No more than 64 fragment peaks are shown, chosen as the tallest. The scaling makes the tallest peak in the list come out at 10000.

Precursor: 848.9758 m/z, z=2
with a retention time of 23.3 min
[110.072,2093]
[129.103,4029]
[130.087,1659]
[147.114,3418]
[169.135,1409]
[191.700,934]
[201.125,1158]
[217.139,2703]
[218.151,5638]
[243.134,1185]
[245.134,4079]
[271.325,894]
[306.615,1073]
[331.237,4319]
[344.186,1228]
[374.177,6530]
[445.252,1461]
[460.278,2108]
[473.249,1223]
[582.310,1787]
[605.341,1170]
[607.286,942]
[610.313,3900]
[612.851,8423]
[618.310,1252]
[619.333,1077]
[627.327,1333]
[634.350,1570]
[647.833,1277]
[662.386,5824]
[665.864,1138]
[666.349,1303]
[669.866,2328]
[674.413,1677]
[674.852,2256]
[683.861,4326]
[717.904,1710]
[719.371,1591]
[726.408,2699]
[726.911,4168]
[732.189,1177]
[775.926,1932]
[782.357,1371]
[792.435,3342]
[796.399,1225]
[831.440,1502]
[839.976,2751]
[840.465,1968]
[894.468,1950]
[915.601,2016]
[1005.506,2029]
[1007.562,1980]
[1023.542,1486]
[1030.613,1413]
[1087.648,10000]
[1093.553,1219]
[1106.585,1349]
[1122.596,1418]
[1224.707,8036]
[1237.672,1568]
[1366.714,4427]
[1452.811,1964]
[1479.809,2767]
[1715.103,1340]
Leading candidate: IMEVHGDKITIEIAK
Conf.: very strong
Mods: none
Chemical formula: C75H129N19O23S
Precursor error: +8.3 ppm
Explained intensity: 78%
Bonds covered: 12 of 14
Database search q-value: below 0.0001
Neutral mass: 1695.937 Da
Marked peaks: 1087.648 [y10]; 612.851 [y11 2+]; 1224.707 [y11]; 374.177 [b3]; 662.386 [y12 2+]; 218.151 [y2]; 1366.714 [b12]; 683.861 [b12 2+]; 331.237 [y3]; 726.911 [y13 2+]; 245.134 [b2]; 129.103 [y1-H2O]; 610.313 [b5]; 147.114 [y1]; 792.435 [y14 2+]; 1479.809 [b13]; 839.976 [parent-H2O 2+]; 217.139 [a2]; 674.852 [b12-H2O 2+]; 460.278 [y4]; 110.072 [imm(H)]; 915.601 [y8]; 840.465 [parent-NH3 2+]; 1452.811 [y13]; 775.926 [b14 2+]; 582.310 [a5]; 717.904 [y13-H2O 2+]; 674.413 [y6]; 130.087 [y1-NH3]; 1237.672 [b11]; 1023.542 [b9]; 445.252 [a4]; 1030.613 [y9]; 782.357 [b7]; 1106.585 [b10-H2O]; 344.186 [int. TIE]; 473.249 [b4]; 243.134 [int. IE]; 201.125 [y2-NH3]; 619.333 [b11 2+]

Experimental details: Recorded for this sample: material: cells; genotype: wild type; treatment: electron donor: ethanol; dose: 20 mM; medium: sulfate basal medium with cobalt and vitamin B12; time: mid-exponential phase. Proteins were proteolysed with trypsin. Tandem mass spectra were obtained on Orbitrap Exploris 480 by means of HCD fragmentation.